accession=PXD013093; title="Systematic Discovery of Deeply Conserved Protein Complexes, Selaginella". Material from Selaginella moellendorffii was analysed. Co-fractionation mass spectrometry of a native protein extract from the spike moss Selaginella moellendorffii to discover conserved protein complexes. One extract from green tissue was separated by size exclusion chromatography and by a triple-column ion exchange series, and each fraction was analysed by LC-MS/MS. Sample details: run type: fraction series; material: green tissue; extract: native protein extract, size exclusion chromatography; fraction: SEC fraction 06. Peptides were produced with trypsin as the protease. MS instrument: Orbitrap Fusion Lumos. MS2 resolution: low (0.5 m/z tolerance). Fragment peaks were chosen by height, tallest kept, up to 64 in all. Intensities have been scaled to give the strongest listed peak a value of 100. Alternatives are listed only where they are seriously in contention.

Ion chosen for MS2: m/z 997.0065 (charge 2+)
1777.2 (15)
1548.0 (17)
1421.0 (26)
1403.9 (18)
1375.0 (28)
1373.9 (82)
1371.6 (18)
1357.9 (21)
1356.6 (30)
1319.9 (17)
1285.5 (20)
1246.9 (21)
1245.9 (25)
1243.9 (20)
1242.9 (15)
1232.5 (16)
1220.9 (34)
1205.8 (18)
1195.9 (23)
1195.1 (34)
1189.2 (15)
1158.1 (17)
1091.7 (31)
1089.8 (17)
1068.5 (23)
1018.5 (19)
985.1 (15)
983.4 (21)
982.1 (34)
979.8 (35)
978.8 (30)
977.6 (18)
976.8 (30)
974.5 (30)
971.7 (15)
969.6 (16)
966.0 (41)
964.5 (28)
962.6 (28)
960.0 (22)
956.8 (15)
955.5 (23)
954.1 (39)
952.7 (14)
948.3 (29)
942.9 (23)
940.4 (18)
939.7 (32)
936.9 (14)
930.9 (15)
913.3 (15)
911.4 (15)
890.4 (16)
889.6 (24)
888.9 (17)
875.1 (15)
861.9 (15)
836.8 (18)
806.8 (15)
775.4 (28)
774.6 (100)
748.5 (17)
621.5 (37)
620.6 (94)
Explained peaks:
- y6, 620.6
- y6 isotope, 621.5
- y7, 748.5
- y9, 976.8
- y9 isotope, 977.6
- y10, 1091.7
- y11, 1205.8
- b11, 1245.9
- b11 isotope, 1246.9
- y12, 1319.9
- b12, 1373.9
- b12 isotope, 1375.0
- y13-NH3, 1403.9
- y13, 1421.0
Match: VVQFVTNNDDLQPYAAAK (0.90)
Formula: C89H137N23O29; Bond coverage: 7 of 17; Observed mass: 1991.998 Da; Order taken from the database: V1-V5, D10-L11, P13-K18